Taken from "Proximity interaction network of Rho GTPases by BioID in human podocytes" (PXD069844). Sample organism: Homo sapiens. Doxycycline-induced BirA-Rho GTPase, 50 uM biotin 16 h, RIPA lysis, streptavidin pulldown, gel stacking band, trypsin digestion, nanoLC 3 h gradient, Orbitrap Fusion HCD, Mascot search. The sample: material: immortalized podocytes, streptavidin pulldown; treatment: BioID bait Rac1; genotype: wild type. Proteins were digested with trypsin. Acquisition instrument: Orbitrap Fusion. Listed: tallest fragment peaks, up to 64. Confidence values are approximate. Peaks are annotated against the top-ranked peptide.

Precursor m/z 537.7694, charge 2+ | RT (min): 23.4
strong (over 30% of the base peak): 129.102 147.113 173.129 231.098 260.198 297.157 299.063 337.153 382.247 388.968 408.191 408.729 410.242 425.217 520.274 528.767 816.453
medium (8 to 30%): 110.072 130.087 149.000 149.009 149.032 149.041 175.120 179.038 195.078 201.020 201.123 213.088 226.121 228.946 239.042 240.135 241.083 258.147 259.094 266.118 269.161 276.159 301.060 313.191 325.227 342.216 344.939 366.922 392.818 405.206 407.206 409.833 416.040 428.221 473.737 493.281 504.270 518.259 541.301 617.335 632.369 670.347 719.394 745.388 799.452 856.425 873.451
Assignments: 147.11: y(1), 276.16: y(2), 405.21: y(3), 504.27: y(4), 632.37: y(5), 719.39: y(6), 816.45: y(7), 408.73: y(7)++, 259.09: b(2), 670.35: b(6), 129.10: y(1)-H2O, 130.09: y(1)-NH3, 258.15: y(2)-H2O, 241.08: b(2)-H2O, 231.10: a(2), 528.77: precursor-H2O++, 313.19: int(PSK), 541.30: int(PSKVE)
Matches: {"EEPSKVEEK": 0.99}
Chemical formula: C45H75N11O19 | Calculated monoisotopic mass: 1073.5241 Da | Error: +0.2 ppm | Matched intensity: 38% | Bond coverage: 7 of 8 | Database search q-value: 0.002 | From protein: Myristoylated alanine-rich C-kinase substrate (MARCKS, P29966) | Protein's organism: Homo sapiens | Observed mass: 1073.524 Da | Specificity: one end was not made by the enzyme | Order not fixed by the main ion series: none